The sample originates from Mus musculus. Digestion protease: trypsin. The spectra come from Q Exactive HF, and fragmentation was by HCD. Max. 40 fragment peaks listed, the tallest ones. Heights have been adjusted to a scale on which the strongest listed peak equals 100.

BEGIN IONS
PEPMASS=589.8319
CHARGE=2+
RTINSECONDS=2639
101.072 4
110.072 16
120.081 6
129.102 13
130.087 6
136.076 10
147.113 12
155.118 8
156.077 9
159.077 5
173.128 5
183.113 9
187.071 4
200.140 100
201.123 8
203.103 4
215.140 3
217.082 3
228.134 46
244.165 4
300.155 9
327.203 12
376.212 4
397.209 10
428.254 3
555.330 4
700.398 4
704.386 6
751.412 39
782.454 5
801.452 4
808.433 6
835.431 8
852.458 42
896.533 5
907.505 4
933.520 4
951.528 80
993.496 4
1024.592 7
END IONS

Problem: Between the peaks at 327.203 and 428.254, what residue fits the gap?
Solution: The gap comes to 101.051. The residue that fits is threonine (T), residue mass 101.048.

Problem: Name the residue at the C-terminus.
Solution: It is serine (S).

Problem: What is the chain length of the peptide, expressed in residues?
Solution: 11 residues.

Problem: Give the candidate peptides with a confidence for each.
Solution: NIVTPRTPPPS
Probability correct: 99%
Could also be: -

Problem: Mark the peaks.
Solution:
a(2) 200.14
y(9) 951.53
b(2) 228.13
y(8) 852.46
y(7) 751.41
b(3) 327.20
y(4) 397.21
internal VT-H2O 183.11
y(3) 300.16
internal VT 201.12
y(8)-NH3 835.43
b(7) 782.45
internal VT-CO 173.13
y(9)-H2O 933.52
y(2) 203.10
y(7)++ 376.21
b(4) 428.25

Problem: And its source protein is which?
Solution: Myelin basic protein (Mbp, P04370), residues 223 to 233.